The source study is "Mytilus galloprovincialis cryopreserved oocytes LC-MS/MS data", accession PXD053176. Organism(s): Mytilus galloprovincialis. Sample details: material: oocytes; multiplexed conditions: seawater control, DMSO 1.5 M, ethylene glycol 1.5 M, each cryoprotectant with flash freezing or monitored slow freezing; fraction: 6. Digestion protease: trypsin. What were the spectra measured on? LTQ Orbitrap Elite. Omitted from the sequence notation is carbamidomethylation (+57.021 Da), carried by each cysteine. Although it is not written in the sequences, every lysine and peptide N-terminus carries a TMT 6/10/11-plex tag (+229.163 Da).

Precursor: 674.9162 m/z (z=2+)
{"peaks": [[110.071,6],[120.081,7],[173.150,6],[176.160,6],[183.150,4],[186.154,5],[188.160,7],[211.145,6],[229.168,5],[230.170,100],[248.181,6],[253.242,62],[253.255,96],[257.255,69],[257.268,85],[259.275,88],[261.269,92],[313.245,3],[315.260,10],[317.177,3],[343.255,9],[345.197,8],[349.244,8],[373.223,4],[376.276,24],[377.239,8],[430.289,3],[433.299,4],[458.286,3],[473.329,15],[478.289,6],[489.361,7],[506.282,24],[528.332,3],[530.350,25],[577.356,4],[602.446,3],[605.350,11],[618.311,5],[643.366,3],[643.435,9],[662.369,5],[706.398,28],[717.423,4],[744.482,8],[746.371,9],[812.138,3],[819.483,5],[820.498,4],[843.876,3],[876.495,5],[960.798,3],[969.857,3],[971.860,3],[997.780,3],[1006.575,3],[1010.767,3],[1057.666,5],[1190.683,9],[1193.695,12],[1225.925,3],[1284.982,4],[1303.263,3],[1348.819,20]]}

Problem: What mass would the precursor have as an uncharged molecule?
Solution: By the relation M = (m/z − 1.00728) × 2, M is 1347.818 Da.

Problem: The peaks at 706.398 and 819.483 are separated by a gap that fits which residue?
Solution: The residue mass of leucine or isoleucine (L/I) is 113.084, which matches the gap of 113.085.

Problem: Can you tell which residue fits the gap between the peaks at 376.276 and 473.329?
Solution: The gap equals 97.053 and corresponds to proline (P), which has a residue mass of 97.053.

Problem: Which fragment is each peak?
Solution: 376.28 -> y1, 473.33 -> y2, 530.35 -> y3, 643.44 -> y4, 744.48 -> y5, 377.24 -> b1, 506.28 -> b2, 605.35 -> b3, 706.40 -> b4, 819.48 -> b5, 349.24 -> a1, 478.29 -> a2, 577.36 -> a3, 1348.82 -> precursor, 120.08 -> imm(F), 230.17 -> whole tag

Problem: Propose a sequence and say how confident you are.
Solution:
1. FEVTIGPK (high, 99%)